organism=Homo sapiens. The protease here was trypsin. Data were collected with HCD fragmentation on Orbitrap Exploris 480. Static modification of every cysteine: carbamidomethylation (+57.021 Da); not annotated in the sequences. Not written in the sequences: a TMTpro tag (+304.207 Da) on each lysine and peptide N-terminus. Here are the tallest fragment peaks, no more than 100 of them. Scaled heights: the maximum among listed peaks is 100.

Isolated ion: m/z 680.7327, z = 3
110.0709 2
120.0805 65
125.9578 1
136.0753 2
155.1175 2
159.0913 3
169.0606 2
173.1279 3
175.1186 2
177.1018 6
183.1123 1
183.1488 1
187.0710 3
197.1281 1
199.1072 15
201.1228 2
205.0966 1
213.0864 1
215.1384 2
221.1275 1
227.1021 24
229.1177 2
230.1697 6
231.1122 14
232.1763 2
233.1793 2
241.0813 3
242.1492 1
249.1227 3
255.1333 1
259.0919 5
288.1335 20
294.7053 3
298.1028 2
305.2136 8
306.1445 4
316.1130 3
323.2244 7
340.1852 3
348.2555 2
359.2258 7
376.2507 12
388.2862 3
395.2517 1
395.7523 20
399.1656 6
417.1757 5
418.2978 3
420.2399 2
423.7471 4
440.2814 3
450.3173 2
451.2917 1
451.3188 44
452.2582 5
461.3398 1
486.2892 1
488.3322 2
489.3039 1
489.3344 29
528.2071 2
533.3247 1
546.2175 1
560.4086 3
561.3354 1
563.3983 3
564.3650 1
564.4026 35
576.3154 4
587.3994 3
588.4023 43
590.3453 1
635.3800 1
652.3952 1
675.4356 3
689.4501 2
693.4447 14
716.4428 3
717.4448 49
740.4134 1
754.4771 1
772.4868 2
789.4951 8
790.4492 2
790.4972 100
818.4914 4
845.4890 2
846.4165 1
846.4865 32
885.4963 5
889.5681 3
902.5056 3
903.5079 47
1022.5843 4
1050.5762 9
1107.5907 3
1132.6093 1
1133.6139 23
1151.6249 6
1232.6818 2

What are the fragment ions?
y1 +K (451.3188), y2 +I (564.4026), y3 +E (693.4447), y4 +P (790.4972), y4^2 (395.7523), y5 +V (889.5681), b1 +A (376.2507), b2 +L (489.3344), b3 +V (588.4023), b4 +E (717.4448), b5 +Q(deam) (846.4865), b6 +G (903.5079), b7 +F (1050.5762), b8 +T (1151.6249), y3-H2O (675.4356), y4-H2O (772.4868), b6-H2O (885.4963), b8-H2O (1133.6139), b9-H2O (1232.6818), a1 (348.2555), a2 (461.3398), a3 (560.4086), a4 (689.4501), a5 (818.4914), a7 (1022.5843), internal TV-CO (173.1279), internal GF-CO (177.1018), internal TV-H2O (183.1123), internal Q(deam)G (187.0710), internal VP (197.1281), internal PE-CO (199.1072), internal TV (201.1228), internal GF (205.0966), internal FT-CO (221.1275), internal PE (227.1021), internal VE (229.1177), internal FT-H2O (231.1122), internal EQ(deam)-H2O (241.0813), internal FT (249.1227), internal EQ(deam) (259.0919), internal GFT-H2O (288.1335), internal EQ(deam)G-H2O (298.1028), internal GFT (306.1445), internal EQ(deam)G (316.1130), internal PEI (340.1852), immonium F (120.0805), intact tag (305.2136)

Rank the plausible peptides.
ALVEQ(deam)GFTVPEIK 99%

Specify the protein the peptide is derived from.
Apolipoprotein B-100 (APOB, P04114), residues 2579 to 2591.